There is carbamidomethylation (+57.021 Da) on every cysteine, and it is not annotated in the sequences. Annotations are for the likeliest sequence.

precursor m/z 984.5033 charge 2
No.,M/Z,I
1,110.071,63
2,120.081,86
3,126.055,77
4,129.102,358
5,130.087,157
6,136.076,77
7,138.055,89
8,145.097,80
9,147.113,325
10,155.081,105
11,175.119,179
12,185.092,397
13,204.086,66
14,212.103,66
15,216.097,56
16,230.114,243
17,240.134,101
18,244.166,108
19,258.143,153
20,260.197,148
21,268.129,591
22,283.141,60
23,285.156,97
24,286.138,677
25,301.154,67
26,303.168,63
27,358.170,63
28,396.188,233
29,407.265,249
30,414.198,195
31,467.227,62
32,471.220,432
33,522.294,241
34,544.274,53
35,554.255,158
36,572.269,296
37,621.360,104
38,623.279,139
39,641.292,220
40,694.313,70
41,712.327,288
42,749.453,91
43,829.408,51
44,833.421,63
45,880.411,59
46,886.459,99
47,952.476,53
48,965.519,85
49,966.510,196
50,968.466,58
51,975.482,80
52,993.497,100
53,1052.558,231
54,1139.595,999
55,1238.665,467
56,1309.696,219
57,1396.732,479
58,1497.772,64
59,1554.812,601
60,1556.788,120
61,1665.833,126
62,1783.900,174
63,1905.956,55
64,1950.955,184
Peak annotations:
ion	m/z
y1 +K	147.11
y2 +L	260.20
y3 +F	407.27
y4 +D	522.29
y5 +V	621.36
y6 +K	749.45
y8 +SE	965.52
y9 +S	1052.56
y10 +S	1139.60
y11 +V	1238.67
y12 +A	1309.70
y13 +S	1396.73
y14 +T	1497.77
y15 +G	1554.81
y17 +TQ	1783.90
b2 +(ac)-AA	185.09
b3 +T	286.14
b4 +Q	414.20
b5 +G	471.22
b6 +T	572.27
b9 +SAV	829.41
y1-H2O	129.10
y1-NH3	130.09
y16-NH3	1665.83
y16-NH3++	833.42
b3-H2O	268.13
b4-H2O	396.19
b6-H2O	554.26
b7-H2O	641.29
b8-H2O	712.33
a3	258.14
a6	544.27
prec-H2O++	975.48
internal-TQ-H2O	212.10
internal-TQ	230.11
internal-ATQG	358.17
imm F	120.08
Proposed peptide: (ac)-AATQGTSAVSSSEKVDFLK - high
Molecular formula: C84H138N22O32
Precursor error: +3.7 ppm
Bonds covered: 16 of 18
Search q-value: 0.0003
From protein: phosphoglucomutase (alpha-D-glucose-1,6-bisphosphate-dependent) (LOC100845876, I1GUT6)
Species: Brachypodium distachyon
Precursor neutral mass: 1966.992 Da

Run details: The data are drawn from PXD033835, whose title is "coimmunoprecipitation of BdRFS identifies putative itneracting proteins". The biological material was derived from Brachypodium distachyon. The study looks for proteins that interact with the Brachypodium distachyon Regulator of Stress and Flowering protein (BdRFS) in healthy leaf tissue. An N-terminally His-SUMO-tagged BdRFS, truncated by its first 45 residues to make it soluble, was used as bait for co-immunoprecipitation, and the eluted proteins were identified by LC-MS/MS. Sample conditions: material: leaf; health: healthy; extract: co-immunoprecipitation eluate, in-gel trypsin digest. The peptides result from digestion with trypsin. Which instrument? Q Exactive HF. Fragment m/z values are singly charged equivalents where a charge could be assigned, and as recorded otherwise.